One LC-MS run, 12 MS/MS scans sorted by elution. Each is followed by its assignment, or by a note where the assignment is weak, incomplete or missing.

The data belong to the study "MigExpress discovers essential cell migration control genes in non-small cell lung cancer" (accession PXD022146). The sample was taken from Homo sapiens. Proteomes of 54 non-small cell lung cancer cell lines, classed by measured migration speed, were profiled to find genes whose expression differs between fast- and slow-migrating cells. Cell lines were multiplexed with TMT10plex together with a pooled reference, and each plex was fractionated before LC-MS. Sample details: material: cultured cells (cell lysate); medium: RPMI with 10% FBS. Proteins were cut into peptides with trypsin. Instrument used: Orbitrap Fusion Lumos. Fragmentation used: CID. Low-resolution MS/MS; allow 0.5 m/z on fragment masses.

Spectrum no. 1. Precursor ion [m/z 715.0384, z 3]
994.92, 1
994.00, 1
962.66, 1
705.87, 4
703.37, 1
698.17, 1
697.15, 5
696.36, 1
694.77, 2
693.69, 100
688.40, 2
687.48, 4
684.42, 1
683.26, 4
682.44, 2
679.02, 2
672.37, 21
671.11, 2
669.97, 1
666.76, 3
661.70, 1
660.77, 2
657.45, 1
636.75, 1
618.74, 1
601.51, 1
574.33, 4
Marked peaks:
- 574.33: b4
Shortlist:
- (+229.16)-VSASSK(+229.16)EPAM(+15.99)SM(+15.99)NSAR [60%]
- other [40%]

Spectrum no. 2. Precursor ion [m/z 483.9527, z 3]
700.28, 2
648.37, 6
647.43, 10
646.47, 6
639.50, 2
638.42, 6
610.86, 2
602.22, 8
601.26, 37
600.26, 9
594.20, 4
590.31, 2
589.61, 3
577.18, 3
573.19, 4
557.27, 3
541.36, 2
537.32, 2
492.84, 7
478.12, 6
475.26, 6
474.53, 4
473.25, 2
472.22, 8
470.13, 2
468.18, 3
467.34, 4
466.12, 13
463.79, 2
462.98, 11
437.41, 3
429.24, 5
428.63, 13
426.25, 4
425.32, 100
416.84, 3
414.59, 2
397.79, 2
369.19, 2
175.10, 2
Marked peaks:
- 425.32: y7²⁺
- 428.63: b5²⁺
- 466.12: y4
- 472.22: b2
- 473.25: b2+i
- 492.84: b6²⁺
- 541.36: b7²⁺
- 573.19: a3
- 594.20: y5
- 601.26: b3
- 602.22: b3+i
- 638.42: b9²⁺
- 700.28: b4
Shortlist:
- (+229.16)-LEEVRQPPPR [99%]

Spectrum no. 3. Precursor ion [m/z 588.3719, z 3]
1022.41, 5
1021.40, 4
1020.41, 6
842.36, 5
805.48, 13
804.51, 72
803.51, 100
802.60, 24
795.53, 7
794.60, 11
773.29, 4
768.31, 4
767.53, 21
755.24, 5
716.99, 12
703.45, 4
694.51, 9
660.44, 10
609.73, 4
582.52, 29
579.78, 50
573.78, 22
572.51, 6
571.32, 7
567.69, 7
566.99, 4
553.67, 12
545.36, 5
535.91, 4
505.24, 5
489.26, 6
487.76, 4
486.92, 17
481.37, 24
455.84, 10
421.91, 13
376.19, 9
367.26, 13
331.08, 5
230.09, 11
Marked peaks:
- 331.08: b1
- 367.26: y2²⁺
- 376.19: y1
- 481.37: y4²⁺
- 545.36: b3
- 582.52: p-H2O³⁺
- 609.73: y6²⁺
- 660.44: y7²⁺
- 694.51: b8²⁺
- 716.99: y8²⁺
- 802.60: b5
Shortlist:
- (+229.16)-TLTQEVEK(+229.16)K(+229.16) [99%]

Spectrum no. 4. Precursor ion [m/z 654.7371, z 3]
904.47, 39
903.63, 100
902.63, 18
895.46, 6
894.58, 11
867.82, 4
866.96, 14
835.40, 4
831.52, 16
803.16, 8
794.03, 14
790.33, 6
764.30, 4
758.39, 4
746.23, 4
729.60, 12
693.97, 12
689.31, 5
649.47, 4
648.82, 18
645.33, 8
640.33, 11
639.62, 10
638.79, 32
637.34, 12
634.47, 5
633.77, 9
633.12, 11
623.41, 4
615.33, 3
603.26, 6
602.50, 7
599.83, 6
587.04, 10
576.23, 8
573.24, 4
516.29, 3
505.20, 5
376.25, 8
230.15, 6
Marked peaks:
- 376.25: y1
- 505.20: y2
- 516.29: b4
- 576.23: y3
- 587.04: b8²⁺
- 637.34: b9²⁺
- 645.33: b5
- 648.82: p-H2O³⁺
- 689.31: y4
- 693.97: b10²⁺
- 729.60: b11²⁺
- 758.39: b6
- 790.33: y5
- 794.03: b12²⁺ or y11-H2O²⁺
- 803.16: y11²⁺
- 831.52: y12²⁺
Shortlist:
- (+229.16)-AGGTEIGK(+229.16)TLAEK(+229.16) [99%]

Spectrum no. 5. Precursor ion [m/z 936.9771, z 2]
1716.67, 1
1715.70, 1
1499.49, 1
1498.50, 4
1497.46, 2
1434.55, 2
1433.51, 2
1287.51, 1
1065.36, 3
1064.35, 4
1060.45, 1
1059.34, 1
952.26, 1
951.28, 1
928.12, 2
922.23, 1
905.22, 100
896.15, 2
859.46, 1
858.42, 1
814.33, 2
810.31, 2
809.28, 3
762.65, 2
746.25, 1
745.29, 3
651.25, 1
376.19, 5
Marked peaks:
- 376.19: y1
- 651.25: y3
- 809.28: b5
- 814.33: y4
- 905.22: b6-NH3
- 1059.34: b7
- 1064.35: y6
- 1065.36: y6+i
- 1497.46: b10
Shortlist:
- (+229.16)-LGM(+15.99)FDLHYC(+57.02)DK(+229.16) [90%]

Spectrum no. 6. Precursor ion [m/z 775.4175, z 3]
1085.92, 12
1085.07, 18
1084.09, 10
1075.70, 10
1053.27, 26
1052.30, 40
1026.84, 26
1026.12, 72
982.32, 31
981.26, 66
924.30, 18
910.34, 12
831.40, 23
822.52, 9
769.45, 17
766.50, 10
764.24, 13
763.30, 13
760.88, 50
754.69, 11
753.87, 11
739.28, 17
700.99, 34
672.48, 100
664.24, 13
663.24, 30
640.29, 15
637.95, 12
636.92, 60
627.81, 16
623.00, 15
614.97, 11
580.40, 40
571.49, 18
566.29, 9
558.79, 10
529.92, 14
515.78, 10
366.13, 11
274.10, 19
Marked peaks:
- 274.10: y2
- 366.13: b4²⁺
- 529.92: b7²⁺
- 566.29: y4
- 580.40: b8²⁺
- 627.81: b9-H2O²⁺
- 636.92: b9²⁺
- 663.24: y5
- 664.24: y5+i
- 672.48: b10²⁺
- 700.99: b11²⁺
- 764.24: y6
- 769.45: p-H2O³⁺
- 822.52: b13-H2O²⁺
- 831.40: b13²⁺
- 924.30: y7
- 981.26: y8
- 982.32: y8+i
- 1026.12: b16²⁺
- 1052.30: y9
- 1053.27: y9+i
- 1075.70: b17²⁺
Shortlist:
- (+229.16)-MVRDTLLTLAGC(+57.02)TPYEVR [99%]

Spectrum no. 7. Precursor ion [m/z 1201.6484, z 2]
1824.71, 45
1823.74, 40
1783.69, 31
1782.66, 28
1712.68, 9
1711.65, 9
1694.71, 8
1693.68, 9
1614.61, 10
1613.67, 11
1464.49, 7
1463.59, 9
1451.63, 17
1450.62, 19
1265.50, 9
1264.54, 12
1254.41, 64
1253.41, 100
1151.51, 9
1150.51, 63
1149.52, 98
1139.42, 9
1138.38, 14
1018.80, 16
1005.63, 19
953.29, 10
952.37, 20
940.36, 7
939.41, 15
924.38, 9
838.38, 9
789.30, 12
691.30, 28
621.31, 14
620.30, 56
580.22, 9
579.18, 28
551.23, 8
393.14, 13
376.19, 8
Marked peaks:
- 376.19: y1
- 393.14: b1
- 551.23: a2
- 579.18: b2
- 580.22: b2+i
- 620.30: y3
- 621.31: y3+i
- 691.30: y4
- 789.30: b4
- 838.38: y5
- 924.38: a5
- 939.41: y6
- 940.36: y6+i
- 952.37: b5
- 953.29: b5+i
- 1005.63: y15²⁺
- 1138.38: b7
- 1139.42: b7+i
- 1149.52: y8
- 1150.51: y8+i
- 1253.41: b8
- 1254.41: b8+i
- 1264.54: y9
- 1265.50: y9+i
- 1450.62: y11
- 1451.63: y11+i
- 1463.59: b10
- 1464.49: b10+i
- 1613.67: y12
- 1614.61: y12+i
- 1693.68: b12-H2O
- 1694.71: b12-H2O+i
- 1711.65: b12
- 1712.68: b12+i
- 1782.66: b13
- 1783.69: b13+i
- 1823.74: y14
- 1824.71: y14+i
Shortlist:
- (+229.16)-YWPLYGEDPITFAPFK(+229.16) [99%]

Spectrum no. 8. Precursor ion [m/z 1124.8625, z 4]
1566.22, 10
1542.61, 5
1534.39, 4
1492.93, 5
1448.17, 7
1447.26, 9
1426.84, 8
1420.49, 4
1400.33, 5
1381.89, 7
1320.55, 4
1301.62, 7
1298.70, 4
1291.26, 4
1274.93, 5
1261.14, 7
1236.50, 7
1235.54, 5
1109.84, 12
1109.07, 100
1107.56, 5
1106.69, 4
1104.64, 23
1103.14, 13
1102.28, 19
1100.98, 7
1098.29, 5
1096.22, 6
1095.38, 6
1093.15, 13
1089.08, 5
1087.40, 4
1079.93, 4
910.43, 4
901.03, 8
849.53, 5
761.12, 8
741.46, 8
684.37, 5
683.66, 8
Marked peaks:
- 741.46: y8²⁺
- 910.43: y17³⁺
- 1095.38: b8
- 1274.93: y28³⁺
- 1291.26: y16²⁺
- 1426.84: y19-H2O²⁺
- 1492.93: y20²⁺
- 1542.61: y21²⁺
- 1566.22: b25²⁺
Shortlist:
- (+229.16)-M(+15.99)NLASSFVNGFVNAAFGQDK(+229.16)LLTDDGNK(+229.16)WLYK(+229.16) [90%]

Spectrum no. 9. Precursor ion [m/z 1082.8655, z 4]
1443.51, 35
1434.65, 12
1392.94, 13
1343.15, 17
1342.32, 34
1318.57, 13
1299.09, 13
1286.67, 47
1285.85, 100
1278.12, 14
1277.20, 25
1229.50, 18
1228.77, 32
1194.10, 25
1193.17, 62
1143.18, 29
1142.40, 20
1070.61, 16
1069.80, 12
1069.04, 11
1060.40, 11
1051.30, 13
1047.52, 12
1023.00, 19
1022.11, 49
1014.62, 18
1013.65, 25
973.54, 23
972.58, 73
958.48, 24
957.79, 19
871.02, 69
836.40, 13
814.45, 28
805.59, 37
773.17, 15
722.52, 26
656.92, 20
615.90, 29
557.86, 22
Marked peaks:
- 615.90: y7²⁺
- 722.52: b12²⁺
- 972.58: b17²⁺
- 1013.65: b8
- 1014.62: b8+i
- 1022.11: y14²⁺
- 1070.61: b19-H2O²⁺
- 1193.17: y17²⁺
- 1228.77: y18²⁺
- 1229.50: y30³⁺
- 1285.85: y19²⁺
- 1342.32: y20²⁺
- 1392.94: y21²⁺
- 1443.51: y22²⁺
Shortlist:
- (+229.16)-LTAQVASLTSELTTLNATIQQQDQELAGLK(+229.16)QQAK(+229.16) [90%]

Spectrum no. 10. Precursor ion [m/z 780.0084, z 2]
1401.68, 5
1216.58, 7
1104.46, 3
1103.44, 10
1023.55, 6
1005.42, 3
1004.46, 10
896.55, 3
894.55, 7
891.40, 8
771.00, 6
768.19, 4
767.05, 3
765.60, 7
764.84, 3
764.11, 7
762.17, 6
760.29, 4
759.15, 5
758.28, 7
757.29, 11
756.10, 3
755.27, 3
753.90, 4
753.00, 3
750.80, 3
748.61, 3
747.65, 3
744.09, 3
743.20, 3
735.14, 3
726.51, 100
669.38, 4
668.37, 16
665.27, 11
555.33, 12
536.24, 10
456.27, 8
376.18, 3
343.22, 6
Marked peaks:
- 343.22: b1
- 376.18: y1
- 456.27: b2
- 536.24: y2
- 555.33: b3
- 665.27: y3
- 668.37: b4
- 669.38: b4+i
- 771.00: p-H2O²⁺
- 891.40: y5
- 894.55: b6
- 1004.46: y6
- 1005.42: y6+i
- 1023.55: b7
- 1103.44: y7
- 1104.46: y7+i
- 1216.58: y8
Shortlist:
- (+229.16)-LIVLLLEC(+57.02)K(+229.16) [99%]

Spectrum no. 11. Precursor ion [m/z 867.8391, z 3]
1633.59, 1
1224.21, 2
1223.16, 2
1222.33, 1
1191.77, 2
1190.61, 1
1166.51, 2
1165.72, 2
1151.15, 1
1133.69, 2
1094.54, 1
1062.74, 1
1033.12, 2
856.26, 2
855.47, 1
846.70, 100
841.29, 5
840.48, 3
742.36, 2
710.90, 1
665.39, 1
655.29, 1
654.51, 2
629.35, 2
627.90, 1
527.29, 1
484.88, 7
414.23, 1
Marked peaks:
- 484.88: y6²⁺
- 527.29: b3
- 629.35: y3
- 742.36: y4
- 855.47: y5
- 856.26: b6
- 1165.72: b16²⁺
Shortlist:
- (+229.16)-AILQNSWTEVM(+15.99)DLILK(+229.16)PR [90%]

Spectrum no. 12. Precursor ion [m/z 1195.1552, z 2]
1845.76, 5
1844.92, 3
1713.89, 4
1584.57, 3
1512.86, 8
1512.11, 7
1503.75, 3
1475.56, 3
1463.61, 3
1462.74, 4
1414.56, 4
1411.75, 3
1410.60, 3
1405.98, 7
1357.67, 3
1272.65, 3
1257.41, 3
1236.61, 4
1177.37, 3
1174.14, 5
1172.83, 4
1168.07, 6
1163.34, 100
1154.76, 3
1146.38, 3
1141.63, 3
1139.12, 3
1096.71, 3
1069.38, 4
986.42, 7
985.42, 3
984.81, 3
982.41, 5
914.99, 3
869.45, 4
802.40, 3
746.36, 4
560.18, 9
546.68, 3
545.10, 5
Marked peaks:
- 545.10: b3
- 746.36: y5
- 802.40: b5
- 986.42: b7
- 1844.92: y14
Shortlist:
- (+229.16)-TVDWALAEYM(+15.99)AFGSLLK(+229.16) [90%]